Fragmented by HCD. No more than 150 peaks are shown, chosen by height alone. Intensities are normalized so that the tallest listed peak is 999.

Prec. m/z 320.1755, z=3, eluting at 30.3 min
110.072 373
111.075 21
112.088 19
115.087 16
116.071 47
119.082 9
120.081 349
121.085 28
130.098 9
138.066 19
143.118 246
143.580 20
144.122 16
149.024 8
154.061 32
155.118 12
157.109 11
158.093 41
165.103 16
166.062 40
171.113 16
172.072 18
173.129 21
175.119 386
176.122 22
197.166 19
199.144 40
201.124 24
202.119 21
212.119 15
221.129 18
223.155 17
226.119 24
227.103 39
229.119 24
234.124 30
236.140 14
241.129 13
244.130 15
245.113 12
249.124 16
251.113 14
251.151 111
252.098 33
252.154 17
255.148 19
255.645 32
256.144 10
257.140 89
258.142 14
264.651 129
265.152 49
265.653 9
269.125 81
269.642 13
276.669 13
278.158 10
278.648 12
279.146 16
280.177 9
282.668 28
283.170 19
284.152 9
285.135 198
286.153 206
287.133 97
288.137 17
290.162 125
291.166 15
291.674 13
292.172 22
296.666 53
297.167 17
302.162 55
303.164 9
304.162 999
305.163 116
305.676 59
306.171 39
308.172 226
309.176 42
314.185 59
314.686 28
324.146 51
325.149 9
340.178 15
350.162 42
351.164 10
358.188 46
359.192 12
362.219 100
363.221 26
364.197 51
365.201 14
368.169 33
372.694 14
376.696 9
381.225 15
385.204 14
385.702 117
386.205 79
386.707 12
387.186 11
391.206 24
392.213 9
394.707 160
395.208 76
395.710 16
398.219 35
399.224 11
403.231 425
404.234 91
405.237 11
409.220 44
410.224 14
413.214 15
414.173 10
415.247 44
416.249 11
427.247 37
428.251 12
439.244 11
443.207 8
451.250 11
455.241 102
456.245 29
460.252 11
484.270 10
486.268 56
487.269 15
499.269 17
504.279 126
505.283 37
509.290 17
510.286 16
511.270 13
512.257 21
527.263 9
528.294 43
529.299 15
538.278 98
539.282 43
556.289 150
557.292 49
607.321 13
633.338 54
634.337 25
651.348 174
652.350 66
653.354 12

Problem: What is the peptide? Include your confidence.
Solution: GIHFTVER
Estimated probability: 0.99

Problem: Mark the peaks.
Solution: {"110.072": "imm. H", "111.075": "imm. H isotope", "112.088": "imm. R-NH3", "120.081": "imm. F", "121.085": "imm. F isotope", "143.118": "a2", "143.580": "y2-H2O 2+", "144.122": "a2 isotope", "157.109": "y1-H2O", "158.093": "y1-NH3", "171.113": "b2", "173.129": "int TV-CO", "175.119": "y1", "176.122": "y1 isotope", "201.124": "int TV", "202.119": "y3 2+", "221.129": "int FT-CO", "223.155": "int IH-CO", "229.119": "int VE", "244.130": "y4-NH3 2+", "249.124": "int FT", "251.151": "int IH", "252.154": "int IH isotope", "257.140": "int HF-CO", "258.142": "int HF-CO isotope", "269.642": "b5-H2O 2+", "278.648": "b5 2+", "280.177": "a3", "285.135": "int HF", "286.153": "y2-H2O", "287.133": "y2-NH3", "288.137": "y2-NH3 isotope", "290.162": "b3-H2O", "291.166": "b3-H2O isotope", "304.162": "y2", "305.163": "y2 isotope", "308.172": "b3", "309.176": "b3 isotope", "385.702": "y6-H2O 2+", "386.205": "y6-H2O 2+ isotope", "386.707": "y6-H2O 2+ 2nd isotope", "394.707": "y6 2+", "395.208": "y6 2+ isotope", "395.710": "y6 2+ 2nd isotope", "398.219": "int IHF", "399.224": "int IHF isotope", "403.231": "y3", "404.234": "y3 isotope", "405.237": "y3 2nd isotope", "427.247": "a4", "428.251": "a4 isotope", "451.250": "y7 2+", "455.241": "b4", "456.245": "b4 isotope", "486.268": "y4-H2O", "487.269": "y4-H2O isotope", "499.269": "int IHFT", "504.279": "y4", "505.283": "y4 isotope", "528.294": "a5", "529.299": "a5 isotope", "538.278": "b5-H2O", "539.282": "b5-H2O isotope", "556.289": "b5", "557.292": "b5 isotope", "633.338": "y5-H2O", "634.337": "y5-H2O isotope", "651.348": "y5", "652.350": "y5 isotope", "653.354": "y5 2nd isotope"}

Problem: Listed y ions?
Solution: y1, y2, y3, y4, y5, y6 and y7.